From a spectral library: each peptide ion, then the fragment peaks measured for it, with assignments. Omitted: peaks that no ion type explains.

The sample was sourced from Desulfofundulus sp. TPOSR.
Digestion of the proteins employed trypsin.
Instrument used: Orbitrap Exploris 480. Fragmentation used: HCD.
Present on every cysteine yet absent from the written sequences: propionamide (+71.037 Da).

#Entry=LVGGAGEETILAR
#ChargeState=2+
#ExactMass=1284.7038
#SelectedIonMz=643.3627
n	MZ	int %	Ion
1	158.094	5	y1-NH3
2	175.120	47	y1
3	185.166	55	a2
4	213.161	17	b2
5	243.109	3	internal GGAG
6	246.157	3	y2
7	285.156	4	internal VGGA
8	359.242	4	y3
9	472.327	5	y4
10	528.274	2	y11-H2O^2
11	573.369	8	y5
12	586.823	3	y12^2
13	702.420	15	y6
14	814.431	3	y7-NH3
15	831.465	6	y7
16	888.485	29	y8
17	959.521	10	y9
18	1016.536	10	y10
19	1073.562	100	y11
20	1172.631	4	y12
Match confidence: 99%

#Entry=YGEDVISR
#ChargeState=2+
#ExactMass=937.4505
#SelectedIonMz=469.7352
n	MZ	int %	Ion
1	102.056	7	imm E
2	136.076	100	imm Y
3	175.120	19	y1
4	193.098	10	a2
5	221.094	20	b2
6	245.127	5	y2-NH3
7	262.150	8	y2
8	375.238	22	y3
9	474.306	19	y4
10	589.336	31	y5
11	718.377	29	y6
12	775.399	92	y7
Match confidence: 95%